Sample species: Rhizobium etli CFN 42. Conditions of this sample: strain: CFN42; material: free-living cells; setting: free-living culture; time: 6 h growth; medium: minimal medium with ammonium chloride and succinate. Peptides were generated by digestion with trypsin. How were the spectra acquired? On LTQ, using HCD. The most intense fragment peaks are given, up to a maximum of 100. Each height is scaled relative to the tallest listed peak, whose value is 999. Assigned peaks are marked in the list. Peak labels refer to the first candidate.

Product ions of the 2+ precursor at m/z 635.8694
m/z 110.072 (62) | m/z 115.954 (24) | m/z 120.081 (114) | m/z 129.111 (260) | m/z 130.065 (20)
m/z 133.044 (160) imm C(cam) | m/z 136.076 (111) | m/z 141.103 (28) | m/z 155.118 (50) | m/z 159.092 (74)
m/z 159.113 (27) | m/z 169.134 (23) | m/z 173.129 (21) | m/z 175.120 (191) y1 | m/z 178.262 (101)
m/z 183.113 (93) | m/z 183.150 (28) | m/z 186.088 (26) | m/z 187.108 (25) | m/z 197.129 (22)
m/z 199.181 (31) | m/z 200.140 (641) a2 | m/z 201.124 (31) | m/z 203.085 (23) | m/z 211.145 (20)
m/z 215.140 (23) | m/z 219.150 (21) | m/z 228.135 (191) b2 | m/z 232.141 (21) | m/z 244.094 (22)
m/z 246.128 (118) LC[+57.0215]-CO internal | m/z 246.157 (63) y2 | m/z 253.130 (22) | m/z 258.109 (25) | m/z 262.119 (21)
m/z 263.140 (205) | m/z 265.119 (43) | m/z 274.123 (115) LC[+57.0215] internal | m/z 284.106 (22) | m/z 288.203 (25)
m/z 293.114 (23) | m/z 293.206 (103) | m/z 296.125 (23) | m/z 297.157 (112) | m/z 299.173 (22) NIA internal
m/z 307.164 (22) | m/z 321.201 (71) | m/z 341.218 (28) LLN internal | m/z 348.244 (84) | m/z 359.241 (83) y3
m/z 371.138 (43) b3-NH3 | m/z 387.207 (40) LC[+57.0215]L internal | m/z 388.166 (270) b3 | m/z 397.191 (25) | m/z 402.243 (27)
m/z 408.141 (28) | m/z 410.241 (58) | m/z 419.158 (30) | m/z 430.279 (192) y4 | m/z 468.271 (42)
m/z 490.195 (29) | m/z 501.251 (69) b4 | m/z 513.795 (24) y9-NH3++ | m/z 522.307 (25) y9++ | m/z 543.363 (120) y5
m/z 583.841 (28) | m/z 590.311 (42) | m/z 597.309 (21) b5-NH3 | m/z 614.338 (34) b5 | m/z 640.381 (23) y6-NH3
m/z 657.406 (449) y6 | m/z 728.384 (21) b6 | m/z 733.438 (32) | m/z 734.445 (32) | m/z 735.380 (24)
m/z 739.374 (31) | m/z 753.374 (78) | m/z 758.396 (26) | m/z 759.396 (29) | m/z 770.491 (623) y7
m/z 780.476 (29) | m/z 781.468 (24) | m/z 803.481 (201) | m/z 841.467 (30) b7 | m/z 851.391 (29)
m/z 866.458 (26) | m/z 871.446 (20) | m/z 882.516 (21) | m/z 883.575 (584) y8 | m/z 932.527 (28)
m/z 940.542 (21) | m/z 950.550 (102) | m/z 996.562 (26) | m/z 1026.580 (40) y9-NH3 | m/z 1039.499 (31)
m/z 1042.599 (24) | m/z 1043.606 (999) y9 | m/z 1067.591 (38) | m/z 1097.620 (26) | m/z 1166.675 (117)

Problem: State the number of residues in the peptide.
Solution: The peptide is 11 residues long.

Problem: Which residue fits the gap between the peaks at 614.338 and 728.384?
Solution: That is a gap of 114.046, so it matches asparagine (N) (residue mass 114.043).

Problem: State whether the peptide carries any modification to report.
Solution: Yes, it bears carbamidomethylation on C3.

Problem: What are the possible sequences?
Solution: {"NLC[+57.0215]LLNIALAR": "99%"}

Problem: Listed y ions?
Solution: y1, y2, y3, y4, y5, y6, y7, y8 and y9.

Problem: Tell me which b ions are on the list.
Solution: b2, b3, b4, b5, b6 and b7.

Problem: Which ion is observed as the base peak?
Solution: The ion y9 gives the peak at m/z 1043.606; it corresponds to the last 9 residues (CLLNIALAR), charge 1+.